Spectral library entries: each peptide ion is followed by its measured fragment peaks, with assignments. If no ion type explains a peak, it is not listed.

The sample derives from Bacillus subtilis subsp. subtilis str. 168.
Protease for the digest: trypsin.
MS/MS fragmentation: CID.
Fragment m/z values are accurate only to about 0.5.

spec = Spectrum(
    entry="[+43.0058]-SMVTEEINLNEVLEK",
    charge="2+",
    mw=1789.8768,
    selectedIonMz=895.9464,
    data=[
    (389.27, 14, "y3"),
    (444.34, 8, "b4-H2O"),
    (488.28, 9, "y4"),
    (591.32, 7, "b5"),
    (599.37, 3, "y5-H2O"),
    (617.41, 5, "y5"),
    (702.41, 5, "b6-H2O"),
    (716.00, 6, "y12^2"),
    (720.43, 31, "b6"),
    (731.45, 50, "y6"),
    (732.50, 3, "y6 13C"),
    (765.54, 9, "y13^2"),
    (831.09, 9, "y14^2"),
    (833.40, 40, "b7"),
    (844.55, 19, "y7"),
    (958.55, 100, "y8"),
    (1060.62, 54, "b9"),
    (1071.74, 37, "y9"),
    (1200.66, 27, "y10"),
    (1303.82, 13, "b11"),
    (1329.91, 16, "y11"),
    (1385.78, 4, "b12-NH3"),
    (1402.82, 21, "b12"),
    (1430.81, 20, "y12"),
    (1515.83, 14, "b13"),
    (1644.82, 11, "b14")
]
)
Confidence: very likely, 90%